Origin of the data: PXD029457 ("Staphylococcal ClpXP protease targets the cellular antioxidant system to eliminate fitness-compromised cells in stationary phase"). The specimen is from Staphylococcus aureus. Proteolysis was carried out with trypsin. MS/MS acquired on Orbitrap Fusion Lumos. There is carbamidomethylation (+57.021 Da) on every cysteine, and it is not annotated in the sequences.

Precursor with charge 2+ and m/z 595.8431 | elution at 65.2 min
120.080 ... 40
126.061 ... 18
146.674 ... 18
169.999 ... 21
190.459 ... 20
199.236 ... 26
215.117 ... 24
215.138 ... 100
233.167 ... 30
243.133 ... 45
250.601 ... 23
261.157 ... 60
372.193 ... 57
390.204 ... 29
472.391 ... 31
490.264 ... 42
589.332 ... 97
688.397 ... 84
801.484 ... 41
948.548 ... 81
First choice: EIFLVVTGANK (0.50); EIFIVVTGANK (0.50)
The I/L forms fit the peaks equally well.
Measured neutral mass: 1189.672 Da
Annotation for the leading candidate: 261.157 is y_2 +NK; 490.264 is y_5 +TGA; 589.332 is y_6 +V; 688.397 is y_7 +V; 801.484 is y_8 +L; 948.548 is y_9 +F; 243.133 is b_2 +EI; 390.204 is b_3 +F; 372.193 is b_3-H2O; 215.138 is a_2; 120.080 is imm. F